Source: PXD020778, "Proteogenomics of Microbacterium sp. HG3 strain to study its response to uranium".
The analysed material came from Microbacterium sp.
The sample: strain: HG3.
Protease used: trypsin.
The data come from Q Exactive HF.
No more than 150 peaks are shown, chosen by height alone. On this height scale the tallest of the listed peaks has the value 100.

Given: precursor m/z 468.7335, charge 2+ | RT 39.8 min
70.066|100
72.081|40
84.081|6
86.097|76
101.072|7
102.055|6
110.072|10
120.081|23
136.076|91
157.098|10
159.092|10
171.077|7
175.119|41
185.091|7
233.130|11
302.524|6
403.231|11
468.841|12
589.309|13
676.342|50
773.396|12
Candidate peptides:
1. YPSWVER (high)
PTMs: none; Mass error: +2.5 ppm; Share of listed intensity explained: 73%; Backbone bonds with an ion: 5 of 6; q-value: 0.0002; Residues whose order the peaks leave open: V5-E6
What each peak is: 70.066 is immonium P, 72.081 is immonium V, 102.055 is immonium E, 136.076 is immonium Y, 157.098 is int(PS-CO), 159.092 is immonium W, 175.119 is y1, 185.091 is int(PS), 233.130 is a2, 403.231 is y3, 589.309 is y4, 676.342 is y5, 773.396 is y6